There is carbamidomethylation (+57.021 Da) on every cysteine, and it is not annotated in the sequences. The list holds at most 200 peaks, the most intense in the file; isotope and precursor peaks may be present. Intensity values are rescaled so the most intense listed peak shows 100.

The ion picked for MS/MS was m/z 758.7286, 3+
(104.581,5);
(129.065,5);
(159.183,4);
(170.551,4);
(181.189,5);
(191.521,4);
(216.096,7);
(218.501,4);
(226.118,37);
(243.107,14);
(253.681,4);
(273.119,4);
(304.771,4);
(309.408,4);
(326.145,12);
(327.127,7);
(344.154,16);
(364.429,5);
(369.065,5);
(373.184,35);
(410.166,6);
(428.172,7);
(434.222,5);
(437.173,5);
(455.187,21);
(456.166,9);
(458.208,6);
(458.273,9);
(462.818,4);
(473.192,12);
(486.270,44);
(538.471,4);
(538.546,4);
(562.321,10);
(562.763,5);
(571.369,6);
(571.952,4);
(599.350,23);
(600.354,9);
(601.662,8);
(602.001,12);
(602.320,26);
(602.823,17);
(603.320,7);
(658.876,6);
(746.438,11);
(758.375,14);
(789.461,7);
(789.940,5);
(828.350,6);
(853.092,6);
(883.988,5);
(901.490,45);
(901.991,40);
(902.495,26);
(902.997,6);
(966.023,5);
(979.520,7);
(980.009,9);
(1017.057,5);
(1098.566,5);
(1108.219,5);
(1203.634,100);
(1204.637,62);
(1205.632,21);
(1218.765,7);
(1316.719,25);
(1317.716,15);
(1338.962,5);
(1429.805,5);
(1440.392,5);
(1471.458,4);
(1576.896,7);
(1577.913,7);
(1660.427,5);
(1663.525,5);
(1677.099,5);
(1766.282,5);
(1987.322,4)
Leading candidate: AGNTEPQFIIPSCIAIKESAK
Assignment confidence: 99%
Could also be: none found
Formula: C100H164N26O32S | Bonds covered: 10 of 20 | From protein: Actin-related protein 3 (ACTR3, P61158) | Protein positions: 22-42 | Protein's organism: Homo sapiens | Neutral mass: 2273.164 Da
Peaks accounted for: 129.07 -> b2, 216.10 -> NT internal, 226.12 -> PQ internal, 243.11 -> b3, 273.12 -> GNT internal, 326.15 -> b4-H2O, 327.13 -> b4-NH3, 344.15 -> b4, 373.18 -> PQF internal, 434.22 -> y4, 455.19 -> b5-H2O, 456.17 -> b5-NH3, 458.21 -> IPSC internal, 473.19 -> b5, 486.27 -> PQFI internal, 562.32 -> y5, 599.35 -> PQFII internal, 600.35 -> PQFII internal isotope, 602.32 -> y11^2+, 602.82 -> y11^2+ isotope, 603.32 -> y11^2+ 2nd isotope, 746.44 -> y7, 828.35 -> b8-NH3, 901.49 -> y16^2+, 901.99 -> y16^2+ isotope, 902.50 -> y16^2+ 2nd isotope, 903.00 -> y16^2+ 3rd isotope, 966.02 -> y17^2+, 1203.63 -> y11, 1204.64 -> y11 isotope, 1205.63 -> y11 2nd isotope, 1316.72 -> y12, 1317.72 -> y12 isotope, 1429.81 -> y13

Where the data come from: The specimen is from Homo sapiens. Peptide fragmentation: HCD.